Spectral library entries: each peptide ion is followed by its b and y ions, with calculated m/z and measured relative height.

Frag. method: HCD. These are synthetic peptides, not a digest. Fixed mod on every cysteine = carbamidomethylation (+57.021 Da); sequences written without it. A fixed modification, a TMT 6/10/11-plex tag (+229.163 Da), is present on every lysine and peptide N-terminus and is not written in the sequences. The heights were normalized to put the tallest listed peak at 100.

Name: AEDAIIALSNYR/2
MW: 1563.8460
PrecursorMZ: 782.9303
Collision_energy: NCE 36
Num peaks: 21
175.119 38 y1
301.207 30 b1
338.182 9 y2
430.250 23 b2
452.225 5 y3
539.257 10 y4
545.277 100 b3
616.314 53 b4
652.341 9 y5
723.378 29 y6
729.398 89 b5
836.462 27 y7
842.482 47 b6
913.519 54 b7
949.547 16 y8
1020.584 87 y9
1026.603 17 b8
1113.635 6 b9
1135.611 26 y10
1227.678 6 b10
1264.653 29 y11

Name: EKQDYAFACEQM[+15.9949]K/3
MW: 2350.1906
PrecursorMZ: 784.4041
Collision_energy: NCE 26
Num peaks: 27
326.189 3 y3^2
376.276 12 y1
390.710 3 y4^2
422.768 2 b3^2
470.725 11 y5^2
480.282 100 b4^2
506.244 8 y6^2
523.311 11 y2
561.813 18 b5^2
579.778 4 y7^2
597.332 40 b6^2
615.296 2 y8^2
651.370 15 y3
670.866 48 b7^2
706.385 60 b8^2
780.412 13 y4
786.400 32 b9^2
850.921 39 b10^2
914.951 22 b11^2
940.443 20 y5
988.468 14 b12^2
997.000 2 y12^2
1011.480 14 y6
1158.548 7 y7
1193.657 3 b6
1392.649 19 y9
1411.762 4 b8

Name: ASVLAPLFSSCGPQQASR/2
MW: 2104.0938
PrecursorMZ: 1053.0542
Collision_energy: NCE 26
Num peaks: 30
175.119 4 y1
262.151 2 y2
301.207 16 b1
333.188 3 y3
388.239 13 b2
461.247 2 y4
487.308 31 b3
600.392 52 b4
671.429 100 b5
686.358 2 y6
717.843 5 y13^2
743.379 5 y7
753.362 2 y14^2
768.482 1 b6
881.566 7 b7
903.410 3 y8
990.442 3 y9
1028.634 8 b8
1077.474 8 y10
1115.666 3 b9
1202.698 1 b10
1224.543 4 y11
1337.627 1 y12
1362.729 1 b11
1419.750 1 b12
1434.679 35 y13
1505.717 10 y14
1618.801 6 y15
1717.869 1 y16
1804.901 1 y17

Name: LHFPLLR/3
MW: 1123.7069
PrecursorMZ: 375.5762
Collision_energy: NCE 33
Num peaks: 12
175.119 21 y1
240.660 28 b2^2
249.674 33 y4^2
288.203 14 y2
314.194 2 b3^2
323.208 1 y5^2
343.254 65 b1
401.287 26 y3
480.313 93 b2
498.340 100 y4
627.382 4 b3
645.408 5 y5

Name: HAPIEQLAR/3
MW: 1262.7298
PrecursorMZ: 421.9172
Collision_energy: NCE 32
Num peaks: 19
175.119 13 y1
184.118 5 b1^2
219.637 12 b2^2
246.156 9 y2
268.163 27 b3^2
324.705 5 b4^2
359.240 13 y3
367.229 40 b1
389.226 4 b5^2
413.743 7 y7^2
438.266 100 b2
453.256 2 b6^2
487.299 26 y4
535.319 2 b3
616.341 59 y5
648.403 5 b4
729.425 18 y6
777.446 3 b5
826.478 8 y7

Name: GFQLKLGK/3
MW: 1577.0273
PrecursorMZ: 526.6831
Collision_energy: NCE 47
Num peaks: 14
287.192 52 b1
376.276 27 y1
433.297 82 y2
434.260 46 b2
452.323 5 y4^2
508.865 9 y5^2
516.834 22 b5^2
546.381 71 y3
562.319 100 b3
572.895 6 y6^2
573.376 6 b6^2
646.429 4 y7^2
675.403 40 b4
903.639 6 y4